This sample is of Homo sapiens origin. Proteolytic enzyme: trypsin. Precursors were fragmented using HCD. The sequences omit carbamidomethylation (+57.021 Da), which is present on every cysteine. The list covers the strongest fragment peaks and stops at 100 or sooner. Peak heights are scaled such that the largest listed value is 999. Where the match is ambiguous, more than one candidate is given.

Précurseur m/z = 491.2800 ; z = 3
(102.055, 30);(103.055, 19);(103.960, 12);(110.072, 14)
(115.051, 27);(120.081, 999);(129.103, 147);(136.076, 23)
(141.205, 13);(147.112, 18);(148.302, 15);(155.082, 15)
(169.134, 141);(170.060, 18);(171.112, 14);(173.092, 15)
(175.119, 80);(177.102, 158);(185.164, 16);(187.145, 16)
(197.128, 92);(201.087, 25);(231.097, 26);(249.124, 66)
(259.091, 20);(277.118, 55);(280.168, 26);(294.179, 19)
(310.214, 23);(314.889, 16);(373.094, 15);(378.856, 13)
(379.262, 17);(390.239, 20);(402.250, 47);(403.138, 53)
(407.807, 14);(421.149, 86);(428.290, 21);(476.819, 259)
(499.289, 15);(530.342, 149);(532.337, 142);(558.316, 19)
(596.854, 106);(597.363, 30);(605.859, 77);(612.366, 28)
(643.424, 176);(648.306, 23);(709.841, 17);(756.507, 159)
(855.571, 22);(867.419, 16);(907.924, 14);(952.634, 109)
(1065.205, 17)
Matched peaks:
mz,ion
175.119,y1
402.250,y3
530.342,y4
643.424,y5
756.507,y6
855.571,y7
428.290,y7++
952.634,y8
476.819,y8++
605.859,y10++
115.051,b2
532.337,y9-H2O++
596.854,y10-H2O++
169.134,int(PV-CO)
197.128,int(PV)
231.097,int(EE-CO)
249.124,int(FE-CO)
259.091,int(EE)
277.118,int(FE)
310.214,int(PVL)
102.055,immonium E
120.081,immonium F
Best hit: GGFEEPVLLKNIR
Probability: 99%
Mods: none
Molecular formula: C67H110N18O19
Calculated monoisotopic mass: 1470.8195 Da